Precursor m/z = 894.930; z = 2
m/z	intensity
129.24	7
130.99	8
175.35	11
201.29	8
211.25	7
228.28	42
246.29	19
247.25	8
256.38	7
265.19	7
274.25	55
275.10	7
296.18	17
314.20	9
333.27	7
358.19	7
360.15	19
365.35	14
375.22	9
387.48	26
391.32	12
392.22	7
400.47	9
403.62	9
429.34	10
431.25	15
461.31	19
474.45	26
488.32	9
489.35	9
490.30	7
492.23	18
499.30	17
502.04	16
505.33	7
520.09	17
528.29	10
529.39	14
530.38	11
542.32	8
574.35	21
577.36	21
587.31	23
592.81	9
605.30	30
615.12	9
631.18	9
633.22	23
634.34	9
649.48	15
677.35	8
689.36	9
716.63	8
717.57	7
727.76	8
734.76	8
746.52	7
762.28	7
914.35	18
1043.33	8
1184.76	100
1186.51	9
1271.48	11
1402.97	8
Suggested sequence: IC(+57.02)IMDLEPQDIQSAR
P(correct): 99%
Modified residues: carbamidomethylation on C2
Formula: C74H125N21O26S2
Calculated mass: 1787.8546 Da
Cleavages seen: 12 of 14
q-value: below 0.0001
Source protein: MAGUK p55 subfamily member 4 (Mpp4, Q6P7F1)
Precursor neutral mass: 1787.845 Da
Order taken from the database: I1-C2, P8-Q9
Annotated peaks:
175.35 → y1
246.29 → y2
333.27 → y3
461.31 → y4
574.35 → y5
689.36 → y6
914.35 → y8
1043.33 → y9
1271.48 → y11
1402.97 → y12
274.25 → b2
387.48 → b3
633.22 → b5
746.52 → b6
228.28 → y2-H2O
256.38 → b2-H2O
605.30 → a5
634.34 → b5 isotope

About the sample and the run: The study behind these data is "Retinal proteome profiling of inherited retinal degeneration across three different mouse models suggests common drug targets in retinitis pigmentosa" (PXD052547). Taxonomy: Mus musculus. Experimental condition: material: retina; genotype: RhoP23H/WT heterozygous; health: retinitis pigmentosa model (autosomal dominant). Enzymatic digestion was performed using trypsin. Instrument: Orbitrap Fusion Lumos, HCD. Expect fragment mass errors of up to 0.5 m/z.